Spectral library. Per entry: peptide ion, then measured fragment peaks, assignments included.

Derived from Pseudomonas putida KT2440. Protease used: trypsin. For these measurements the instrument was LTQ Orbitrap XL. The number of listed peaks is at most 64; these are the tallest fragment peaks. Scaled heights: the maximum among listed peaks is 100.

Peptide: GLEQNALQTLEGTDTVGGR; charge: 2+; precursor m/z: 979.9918
BEGIN PEAKS
m/z: 175.119 Int.: 6 "y1"
m/z: 289.161 Int.: 57 "y3"
m/z: 489.276 Int.: 15 "y5"
m/z: 525.229 Int.: 11 "b5-NH3"
m/z: 596.263 Int.: 21 "b6-NH3"
m/z: 613.296 Int.: 13 "b6"
m/z: 709.348 Int.: 5 "b7-NH3"
m/z: 726.376 Int.: 10 "b7"
m/z: 762.371 Int.: 82 "y8"
m/z: 891.415 Int.: 50 "y9"
m/z: 1004.496 Int.: 45 "y10"
m/z: 1105.545 Int.: 93 "y11"
m/z: 1215.582 Int.: 5 "y12-H2O"
m/z: 1216.582 Int.: 23 "y12-NH3"
m/z: 1233.605 Int.: 100 "y12"
m/z: 1346.689 Int.: 79 "y13"
m/z: 1417.715 Int.: 32 "y14"
m/z: 1531.765 Int.: 28 "y15"
END PEAKS
ID confidence: 99%

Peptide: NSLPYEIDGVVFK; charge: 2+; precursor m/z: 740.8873
BEGIN PEAKS
m/z: 174.092 Int.: 8
m/z: 184.077 Int.: 2
m/z: 202.089 Int.: 35
m/z: 233.135 Int.: 13
m/z: 261.130 Int.: 9
m/z: 279.153 Int.: 8
m/z: 294.190 Int.: 5
m/z: 297.164 Int.: 28
m/z: 298.146 Int.: 5
m/z: 315.176 Int.: 47
m/z: 390.168 Int.: 14 "internal PYE"
m/z: 469.250 Int.: 11
m/z: 478.254 Int.: 2
m/z: 549.340 Int.: 18 "y5"
m/z: 583.809 Int.: 34 "y10²⁺"
m/z: 618.275 Int.: 5 "internal PYEID"
m/z: 664.367 Int.: 5 "y6"
m/z: 774.365 Int.: 7
m/z: 777.453 Int.: 10 "y7"
m/z: 873.447 Int.: 18
m/z: 906.498 Int.: 16 "y8"
m/z: 1051.544 Int.: 2 "y9-H2O"
m/z: 1069.551 Int.: 13 "y9"
m/z: 1166.610 Int.: 100 "y10"
END PEAKS
ID confidence: 99%

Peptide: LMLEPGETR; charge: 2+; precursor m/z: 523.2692
BEGIN PEAKS
m/z: 84.081 Int.: 29
m/z: 86.097 Int.: 56 "imm(L/I)"
m/z: 129.102 Int.: 38
m/z: 136.075 Int.: 4
m/z: 169.133 Int.: 56
m/z: 175.119 Int.: 6 "y1"
m/z: 215.140 Int.: 4 "internal LE-CO"
m/z: 217.137 Int.: 68 "a2"
m/z: 243.133 Int.: 15 "internal LE"
m/z: 245.131 Int.: 59 "b2"
m/z: 276.166 Int.: 12 "y2"
m/z: 280.145 Int.: 20 "y5²⁺"
m/z: 358.215 Int.: 6 "b3"
m/z: 559.282 Int.: 100 "y5"
m/z: 574.297 Int.: 2
m/z: 670.319 Int.: 2 "y6-H2O"
m/z: 688.325 Int.: 19 "y6"
m/z: 801.407 Int.: 53 "y7"
m/z: 932.442 Int.: 4 "y8"
END PEAKS
ID confidence: 99%

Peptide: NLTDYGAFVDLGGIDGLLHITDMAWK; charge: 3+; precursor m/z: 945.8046
BEGIN PEAKS
m/z: 200.139 Int.: 100 "a2"
m/z: 228.134 Int.: 51 "b2"
m/z: 329.181 Int.: 4 "b3"
m/z: 333.191 Int.: 22 "y2"
m/z: 444.206 Int.: 8 "b4"
m/z: 535.271 Int.: 20 "y4"
m/z: 751.339 Int.: 16 "y6"
m/z: 813.918 Int.: 4 "y15²⁺"
m/z: 864.428 Int.: 9 "y7"
m/z: 870.969 Int.: 8
m/z: 927.966 Int.: 14 "y17²⁺"
m/z: 977.500 Int.: 9 "y18²⁺"
m/z: 978.007 Int.: 12 "y18²⁺ iso1"
m/z: 1001.477 Int.: 23 "y8"
m/z: 1002.494 Int.: 8
m/z: 1051.044 Int.: 10 "y19²⁺"
m/z: 1051.542 Int.: 15 "y19²⁺ iso1"
m/z: 1114.569 Int.: 12 "y9"
m/z: 1115.573 Int.: 29
m/z: 1197.106 Int.: 4
m/z: 1284.674 Int.: 22 "y11"
m/z: 1305.138 Int.: 10
m/z: 1399.708 Int.: 22 "y12"
m/z: 1569.800 Int.: 4 "y14"
m/z: 1626.829 Int.: 33 "y15"
m/z: 1854.942 Int.: 10 "y17"
END PEAKS
ID confidence: 99%